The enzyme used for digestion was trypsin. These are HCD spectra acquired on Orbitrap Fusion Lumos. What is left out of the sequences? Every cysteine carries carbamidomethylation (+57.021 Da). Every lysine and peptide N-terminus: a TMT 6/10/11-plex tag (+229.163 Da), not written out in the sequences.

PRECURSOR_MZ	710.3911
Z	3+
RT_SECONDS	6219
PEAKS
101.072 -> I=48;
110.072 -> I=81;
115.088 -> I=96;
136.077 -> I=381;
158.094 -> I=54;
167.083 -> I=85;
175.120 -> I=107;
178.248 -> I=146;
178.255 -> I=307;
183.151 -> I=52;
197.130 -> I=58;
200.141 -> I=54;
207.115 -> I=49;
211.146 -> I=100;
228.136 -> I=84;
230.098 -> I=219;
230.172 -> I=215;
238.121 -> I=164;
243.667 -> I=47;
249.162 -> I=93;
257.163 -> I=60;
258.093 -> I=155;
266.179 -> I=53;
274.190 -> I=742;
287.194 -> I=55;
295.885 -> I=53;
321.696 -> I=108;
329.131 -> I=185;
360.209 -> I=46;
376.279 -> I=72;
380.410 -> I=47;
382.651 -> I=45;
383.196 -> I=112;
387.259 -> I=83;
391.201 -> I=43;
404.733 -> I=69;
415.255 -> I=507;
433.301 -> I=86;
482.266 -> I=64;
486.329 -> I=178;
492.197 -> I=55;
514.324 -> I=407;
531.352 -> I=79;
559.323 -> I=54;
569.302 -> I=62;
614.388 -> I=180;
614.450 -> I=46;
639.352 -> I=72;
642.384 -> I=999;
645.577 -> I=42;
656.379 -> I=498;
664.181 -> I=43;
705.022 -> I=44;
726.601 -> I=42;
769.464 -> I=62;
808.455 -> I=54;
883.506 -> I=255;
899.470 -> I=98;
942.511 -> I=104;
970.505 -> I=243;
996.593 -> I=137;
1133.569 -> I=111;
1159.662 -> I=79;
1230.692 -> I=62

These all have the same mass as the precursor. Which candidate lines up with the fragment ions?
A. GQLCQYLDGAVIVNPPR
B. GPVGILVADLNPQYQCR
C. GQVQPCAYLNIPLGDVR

Answer: C

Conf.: 99%
Peaks accounted for: 642.384 b4, 274.190 y2, 415.255 b2, 656.379 y6, 514.324 b3, 136.077 Y immonium, 883.506 y8, 970.505 b7, 230.098 internal-PC-CO, 230.172 intact tag, 329.131 internal-PCA, 614.388 a4, 486.329 a3, 258.093 internal-PC, 996.593 y9, 383.196 internal-PLGD, 1133.569 b8, 175.120 y1, 942.511 a7, 211.146 internal-IP, 899.470 b6, 228.136 internal-QV, 387.259 a2, 1159.662 y10, 639.352 y6-NH3, 482.266 internal-PLGDV, 769.464 y7, 1230.692 y11, 257.163 y2-NH3, 492.197 internal-PCAY, 287.194 b1, 559.323 y5, 200.141 internal-QV-CO, 158.094 y1-NH3, 183.151 internal-IP-CO, 101.072 Q immonium, 391.201 internal-YLN